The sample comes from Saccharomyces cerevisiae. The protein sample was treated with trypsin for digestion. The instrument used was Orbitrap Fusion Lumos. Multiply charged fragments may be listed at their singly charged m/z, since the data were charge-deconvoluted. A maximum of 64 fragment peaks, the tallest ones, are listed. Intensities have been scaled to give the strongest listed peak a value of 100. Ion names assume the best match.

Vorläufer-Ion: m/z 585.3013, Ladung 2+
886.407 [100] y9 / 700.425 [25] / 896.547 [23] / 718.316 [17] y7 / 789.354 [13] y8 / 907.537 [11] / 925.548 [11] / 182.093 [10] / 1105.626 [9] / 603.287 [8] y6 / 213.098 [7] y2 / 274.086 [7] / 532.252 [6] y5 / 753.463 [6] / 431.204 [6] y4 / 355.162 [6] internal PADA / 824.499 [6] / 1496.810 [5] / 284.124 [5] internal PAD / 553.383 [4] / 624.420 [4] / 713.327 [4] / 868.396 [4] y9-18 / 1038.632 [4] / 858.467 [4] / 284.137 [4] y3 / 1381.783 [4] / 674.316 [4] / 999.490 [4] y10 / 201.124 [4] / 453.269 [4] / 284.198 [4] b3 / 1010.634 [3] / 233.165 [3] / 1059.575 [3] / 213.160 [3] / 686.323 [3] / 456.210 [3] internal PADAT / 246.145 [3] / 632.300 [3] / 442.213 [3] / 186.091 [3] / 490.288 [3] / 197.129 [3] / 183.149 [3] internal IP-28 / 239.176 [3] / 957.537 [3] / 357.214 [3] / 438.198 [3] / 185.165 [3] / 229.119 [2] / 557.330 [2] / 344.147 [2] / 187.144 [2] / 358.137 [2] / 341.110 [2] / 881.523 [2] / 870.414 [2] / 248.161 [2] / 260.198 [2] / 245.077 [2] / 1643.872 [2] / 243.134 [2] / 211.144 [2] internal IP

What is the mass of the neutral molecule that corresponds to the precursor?
1168.588 Da, from (m/z − 1.00728) × 2.

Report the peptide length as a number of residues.
Number of residues: 12.

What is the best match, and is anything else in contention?
GLIPADATFAGH
Match probability: 99%
Competing matches: -

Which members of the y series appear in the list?
y2, y3, y4, y5, y6, y7, y8, y9 and y10.

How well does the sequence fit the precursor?
The calculated value is m/z 585.3011, and the resulting error is +0.3 ppm.